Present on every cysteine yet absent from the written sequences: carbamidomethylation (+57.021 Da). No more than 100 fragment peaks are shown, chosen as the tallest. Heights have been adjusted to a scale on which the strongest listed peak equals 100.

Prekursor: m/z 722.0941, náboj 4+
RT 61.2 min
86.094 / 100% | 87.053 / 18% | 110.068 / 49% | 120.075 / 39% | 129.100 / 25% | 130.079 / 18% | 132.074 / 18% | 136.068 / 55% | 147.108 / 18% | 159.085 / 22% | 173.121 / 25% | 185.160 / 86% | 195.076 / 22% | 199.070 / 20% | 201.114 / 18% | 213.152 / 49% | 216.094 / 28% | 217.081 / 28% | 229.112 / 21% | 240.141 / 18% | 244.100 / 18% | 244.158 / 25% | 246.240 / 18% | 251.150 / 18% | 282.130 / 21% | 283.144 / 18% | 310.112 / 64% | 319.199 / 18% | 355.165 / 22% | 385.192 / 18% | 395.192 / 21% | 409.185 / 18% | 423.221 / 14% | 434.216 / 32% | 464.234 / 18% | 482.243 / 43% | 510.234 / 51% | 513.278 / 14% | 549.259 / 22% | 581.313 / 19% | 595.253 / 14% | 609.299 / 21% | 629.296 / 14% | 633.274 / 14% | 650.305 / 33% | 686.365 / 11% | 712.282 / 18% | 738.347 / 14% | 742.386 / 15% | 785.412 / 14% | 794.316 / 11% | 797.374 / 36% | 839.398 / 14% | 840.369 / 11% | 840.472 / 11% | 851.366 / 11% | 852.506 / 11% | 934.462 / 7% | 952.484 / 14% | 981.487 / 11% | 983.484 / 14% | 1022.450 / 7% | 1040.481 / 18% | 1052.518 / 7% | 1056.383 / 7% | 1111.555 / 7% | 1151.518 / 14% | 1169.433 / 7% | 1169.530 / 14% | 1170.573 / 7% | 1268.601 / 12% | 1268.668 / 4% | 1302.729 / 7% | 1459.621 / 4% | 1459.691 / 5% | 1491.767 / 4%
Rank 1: LVAFYDDNGISIDGHVEGWFTDDTAK
Est. probability: 90%
Calculated monoisotopic mass: 2884.3192 Da
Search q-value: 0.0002
Measured neutral mass: 2884.347 Da
Order not fixed by the main ion series: L1-V2, A3-H15, T24-A25
Marked peaks:
86.094 imm. L/I
129.100 y1-H2O
147.108 y1
185.160 a2
213.152 b2
310.112 DGH internal
319.199 y3
409.185 DGHV internal
434.216 y4
549.259 y5
633.274 y6-NH3
650.305 y6
797.374 y7
983.484 y8
1022.450 y9-H2O
1040.481 y9
1151.518 y10-H2O
1169.530 y10
1268.601 y11

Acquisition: Cleavage enzyme: trypsin.